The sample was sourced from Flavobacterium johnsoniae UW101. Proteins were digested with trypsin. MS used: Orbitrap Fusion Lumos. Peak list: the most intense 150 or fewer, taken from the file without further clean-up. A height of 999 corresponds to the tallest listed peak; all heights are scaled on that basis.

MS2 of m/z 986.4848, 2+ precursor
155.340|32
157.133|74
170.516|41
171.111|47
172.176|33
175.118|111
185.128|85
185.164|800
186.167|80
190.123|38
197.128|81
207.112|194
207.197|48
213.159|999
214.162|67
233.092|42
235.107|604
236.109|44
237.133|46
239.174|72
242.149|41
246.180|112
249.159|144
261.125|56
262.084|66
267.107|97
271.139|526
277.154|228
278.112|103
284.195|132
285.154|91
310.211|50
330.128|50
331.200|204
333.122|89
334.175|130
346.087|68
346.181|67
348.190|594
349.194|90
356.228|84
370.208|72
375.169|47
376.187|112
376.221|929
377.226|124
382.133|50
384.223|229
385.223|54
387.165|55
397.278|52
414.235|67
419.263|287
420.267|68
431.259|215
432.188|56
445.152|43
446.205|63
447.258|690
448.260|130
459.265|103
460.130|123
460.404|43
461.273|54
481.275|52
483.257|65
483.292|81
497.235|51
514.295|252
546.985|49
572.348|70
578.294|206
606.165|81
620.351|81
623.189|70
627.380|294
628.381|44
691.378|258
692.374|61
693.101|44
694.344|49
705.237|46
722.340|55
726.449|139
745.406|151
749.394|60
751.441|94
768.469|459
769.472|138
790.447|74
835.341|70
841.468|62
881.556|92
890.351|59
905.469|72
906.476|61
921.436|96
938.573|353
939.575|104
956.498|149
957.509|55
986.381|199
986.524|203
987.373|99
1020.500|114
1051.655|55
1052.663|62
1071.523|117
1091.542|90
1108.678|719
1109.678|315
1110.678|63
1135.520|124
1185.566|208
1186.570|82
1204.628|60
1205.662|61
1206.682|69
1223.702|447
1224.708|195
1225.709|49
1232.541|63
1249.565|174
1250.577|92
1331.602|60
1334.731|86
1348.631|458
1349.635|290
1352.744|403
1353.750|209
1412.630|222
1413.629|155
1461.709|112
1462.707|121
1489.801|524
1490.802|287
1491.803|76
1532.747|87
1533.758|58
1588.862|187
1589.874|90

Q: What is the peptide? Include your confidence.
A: VIYAIYNDDDVLM(ox)NAVK
Probability correct: 0.99

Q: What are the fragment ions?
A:
185.164 → a2
186.167 → a2 M+1
213.159 → b2
214.162 → b2 M+1
246.180 → y2
285.154 → internal-NAV
330.128 → internal-DDV
333.122 → internal-M(ox)NA
346.087 → internal-DDD
348.190 → internal-IYA
349.194 → internal-IYA M+1
375.169 → internal-LM(ox)N
376.221 → b3
377.226 → b3 M+1
414.235 → y4-NH3
419.263 → a4
420.267 → a4 M+1
431.259 → y4
432.188 → internal-M(ox)NAV
445.152 → internal-DDDV
446.205 → internal-LM(ox)NA
447.258 → b4
448.260 → b4 M+1
460.130 → internal-NDDD
461.273 → internal-IYAI
514.295 → y5-CH4SO
578.294 → y5
627.380 → y6-CH4SO
628.381 → y6-CH4SO M+1
691.378 → y6
726.449 → y7-CH4SO
790.447 → y7
841.468 → y8-CH4SO
905.469 → y8
906.476 → y8 M+1
956.498 → y9-CH4SO
957.509 → y9-CH4SO M+1
1020.500 → y9
1071.523 → y10-CH4SO
1135.520 → y10
1185.566 → y11-CH4SO
1186.570 → y11-CH4SO M+1
1232.541 → y11-NH3
1249.565 → y11
1250.577 → y11 M+1
1348.631 → y12-CH4SO
1349.635 → y12-CH4SO M+1
1412.630 → y12
1413.629 → y12 M+1
1461.709 → y13-CH4SO
1462.707 → y13-CH4SO M+1
1532.747 → y14-CH4SO
1533.758 → y14-CH4SO M+1
Probable second peptide in the scan: AAQIVHEDGIGIPVLLGNR, 2+, precursor 986.55. Ions: y1 175.118, b3 271.139, y3 346.181, b4 384.223, y4 459.265, b5 483.292, y5 572.348, b6 620.351, b7 749.394, y7 768.469, y8 881.556, b9 921.436, y9 938.573, y10 1051.655, b11 1091.542, y11 1108.678, b12 1204.628, y12 1223.702, y13 1352.744, y14 1489.801